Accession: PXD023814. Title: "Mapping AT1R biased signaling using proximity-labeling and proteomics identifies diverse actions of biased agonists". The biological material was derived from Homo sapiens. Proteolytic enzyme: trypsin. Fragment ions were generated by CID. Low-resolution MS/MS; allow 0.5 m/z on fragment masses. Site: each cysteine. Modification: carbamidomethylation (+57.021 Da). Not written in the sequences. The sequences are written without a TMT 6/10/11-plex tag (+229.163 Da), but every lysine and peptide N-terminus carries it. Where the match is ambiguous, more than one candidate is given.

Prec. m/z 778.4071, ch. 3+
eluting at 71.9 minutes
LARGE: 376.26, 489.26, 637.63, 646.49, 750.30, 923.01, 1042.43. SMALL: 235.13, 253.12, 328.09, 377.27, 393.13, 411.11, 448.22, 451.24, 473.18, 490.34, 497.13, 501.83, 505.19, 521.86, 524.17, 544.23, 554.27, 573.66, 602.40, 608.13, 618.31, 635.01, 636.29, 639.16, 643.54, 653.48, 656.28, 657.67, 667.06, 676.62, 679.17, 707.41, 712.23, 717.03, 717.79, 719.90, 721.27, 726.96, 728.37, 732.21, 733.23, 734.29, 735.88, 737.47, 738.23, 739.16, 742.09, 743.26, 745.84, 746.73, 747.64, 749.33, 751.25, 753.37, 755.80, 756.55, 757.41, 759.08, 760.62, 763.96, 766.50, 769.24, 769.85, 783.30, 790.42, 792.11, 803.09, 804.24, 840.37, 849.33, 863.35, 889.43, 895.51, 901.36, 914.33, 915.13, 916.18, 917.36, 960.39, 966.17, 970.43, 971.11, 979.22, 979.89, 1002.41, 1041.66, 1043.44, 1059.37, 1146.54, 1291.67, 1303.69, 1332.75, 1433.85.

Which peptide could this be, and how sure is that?
  YATSNEFPDDTLNFIK (prob. 99%)

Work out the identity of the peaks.
376.26 → y1
377.27 → y1 13C
393.13 → b1
489.26 → y2
490.34 → y2 13C
636.29 → y3
646.49 → y9^2
719.90 → y10^2
735.88 → b11^2
749.33 → b5-17
750.30 → y4
751.25 → y4 13C
766.50 → b5
849.33 → b13^2
863.35 → y5
895.51 → b6
923.01 → b14^2
979.22 → b15^2
1042.43 → b7
1043.44 → b7 13C
1291.67 → y9

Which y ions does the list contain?
y1, y2, y3, y4, y5, y9 and y10.